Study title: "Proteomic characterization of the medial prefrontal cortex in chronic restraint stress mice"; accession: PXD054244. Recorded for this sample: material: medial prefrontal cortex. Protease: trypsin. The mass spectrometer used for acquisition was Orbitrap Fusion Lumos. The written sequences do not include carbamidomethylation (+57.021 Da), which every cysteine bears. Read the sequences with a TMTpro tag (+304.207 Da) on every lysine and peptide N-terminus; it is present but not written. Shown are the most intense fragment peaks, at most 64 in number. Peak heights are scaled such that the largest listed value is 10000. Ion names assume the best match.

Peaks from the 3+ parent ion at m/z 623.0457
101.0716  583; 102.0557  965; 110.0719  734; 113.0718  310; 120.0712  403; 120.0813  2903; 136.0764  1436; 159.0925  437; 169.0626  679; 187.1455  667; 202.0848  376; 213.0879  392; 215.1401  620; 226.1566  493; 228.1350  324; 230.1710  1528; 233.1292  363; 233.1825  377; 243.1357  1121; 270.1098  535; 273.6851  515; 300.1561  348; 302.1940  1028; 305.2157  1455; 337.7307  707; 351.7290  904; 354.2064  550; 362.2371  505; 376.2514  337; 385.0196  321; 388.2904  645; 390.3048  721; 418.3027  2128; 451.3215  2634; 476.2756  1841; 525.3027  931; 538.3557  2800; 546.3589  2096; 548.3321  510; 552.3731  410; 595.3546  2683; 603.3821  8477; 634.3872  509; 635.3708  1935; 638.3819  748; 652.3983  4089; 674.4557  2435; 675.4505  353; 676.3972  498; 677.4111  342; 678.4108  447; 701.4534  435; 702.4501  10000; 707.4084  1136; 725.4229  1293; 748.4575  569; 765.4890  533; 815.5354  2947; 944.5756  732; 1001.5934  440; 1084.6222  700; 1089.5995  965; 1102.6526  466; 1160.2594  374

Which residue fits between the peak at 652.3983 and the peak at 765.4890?
The two peaks differ by 113.0907; this matches leucine or isoleucine (L/I), residue mass 113.0841.

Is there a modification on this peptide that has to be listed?
None to report.

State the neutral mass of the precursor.
1866.115 Da, obtained as 3 × (m/z − 1.00728).

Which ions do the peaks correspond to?
y1 +K at 451.32, y2 +S at 538.36, y3 +N at 652.40, y4 +L at 765.49, y11++ at 725.42, b1 +L at 418.30, b2 +Q at 546.36, b3 +G at 603.38, b4 +V at 702.45, b5 +L at 815.54, b6 +E at 944.58, b7 +G at 1001.59, b8 +T at 1102.65, y3-H2O at 634.39, y3-NH3 at 635.37, y4-NH3 at 748.46, a1 at 390.30, a4 at 674.46, internal-TL-CO at 187.15, internal-NS at 202.08, internal-TL at 215.14, internal-LN at 228.14, internal-LE at 243.14, internal-LEG at 300.16, imm(Q) at 101.07, imm(E) at 102.06, tag ion at 305.22

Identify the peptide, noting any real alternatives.
  LQGVLEGTLNSK: very high

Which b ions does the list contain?
b1, b2, b3, b4, b5, b6, b7 and b8.

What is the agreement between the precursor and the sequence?
Calculated m/z 623.0430 implies an error of +4.3 ppm.

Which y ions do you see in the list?
y1, y2, y3, y4 and y11.